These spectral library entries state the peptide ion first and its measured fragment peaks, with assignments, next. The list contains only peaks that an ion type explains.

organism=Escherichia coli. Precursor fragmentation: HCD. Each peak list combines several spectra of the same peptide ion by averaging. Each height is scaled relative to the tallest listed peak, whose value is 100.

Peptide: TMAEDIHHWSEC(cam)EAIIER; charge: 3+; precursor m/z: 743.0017
    mz: 159.092, int: 12 [imm W]
    mz: 175.090, int: 5 [MA-CO internal]
    mz: 175.119, int: 19 [y1]
    mz: 203.085, int: 5 [MA internal]
    mz: 205.100, int: 100 [a2]
    mz: 233.095, int: 40 [b2]
    mz: 251.149, int: 4 [IH internal]
    mz: 275.125, int: 8 [HH internal]
    mz: 304.132, int: 7 [b3]
    mz: 304.161, int: 5 [y2]
    mz: 316.113, int: 10 [AED internal]
    mz: 324.145, int: 4 [HW internal]
    mz: 366.177, int: 4 [DIH internal]
    mz: 417.244, int: 10 [y3]
    mz: 495.219, int: 5 [EDIH internal]
    mz: 530.329, int: 10 [y4]
    mz: 540.223, int: 7 [HWSE internal]
    mz: 601.367, int: 16 [y5]
    mz: 730.413, int: 9 [y6]
    mz: 783.858, int: 5 [y12++]
    mz: 784.359, int: 6 [y12++ iso1]
    mz: 889.396, int: 4 [y14-NH3++]
    mz: 890.443, int: 15 [y7]
    mz: 997.955, int: 25 [y16++]
    mz: 1019.483, int: 10 [y8]
    mz: 1106.514, int: 29 [y9]
    mz: 1292.593, int: 32 [y10]
    mz: 1429.652, int: 27 [y11]
ID confidence: 99%